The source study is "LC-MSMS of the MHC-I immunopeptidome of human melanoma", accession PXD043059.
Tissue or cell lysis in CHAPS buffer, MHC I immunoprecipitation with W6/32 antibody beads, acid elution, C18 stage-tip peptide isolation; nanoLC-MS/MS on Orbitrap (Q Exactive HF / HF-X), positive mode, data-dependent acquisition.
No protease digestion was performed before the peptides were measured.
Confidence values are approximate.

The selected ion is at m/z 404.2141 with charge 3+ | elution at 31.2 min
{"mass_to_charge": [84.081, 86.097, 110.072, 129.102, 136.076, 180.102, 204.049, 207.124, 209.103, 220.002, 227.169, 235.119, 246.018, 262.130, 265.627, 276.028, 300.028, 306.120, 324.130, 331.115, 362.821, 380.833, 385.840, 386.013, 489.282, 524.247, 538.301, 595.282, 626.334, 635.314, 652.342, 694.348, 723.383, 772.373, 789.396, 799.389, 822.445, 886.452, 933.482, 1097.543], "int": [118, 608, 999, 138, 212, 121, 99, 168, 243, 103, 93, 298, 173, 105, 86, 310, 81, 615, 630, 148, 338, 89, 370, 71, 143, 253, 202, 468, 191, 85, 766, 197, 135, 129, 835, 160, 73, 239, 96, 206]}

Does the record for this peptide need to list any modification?
Yes, report oxidation on M2.

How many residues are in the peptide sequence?
The peptide is 10 residues long.

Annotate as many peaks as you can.
524.247: y4; 595.282: y5; 694.348: y6; 822.445: y7; 1097.543: y9; 933.482: y8-NH3; 84.081: imm K-NH3; 86.097: imm L/I; 136.076: imm Y

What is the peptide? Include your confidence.
#1 IM[+15.9949]QKVAGERY, probability 0.99

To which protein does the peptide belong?
ETS translocation variant 4 (ETV4, P43268), residues 407 to 416; the same sequence is also encoded elsewhere (other genes: 2).

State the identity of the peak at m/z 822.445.
At m/z 822.445 the ion is y7, which denotes the last 7 residues (KVAGERY), charge 1+.

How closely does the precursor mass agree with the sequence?
Theoretical m/z = 404.2131, thus error = +2.4 ppm.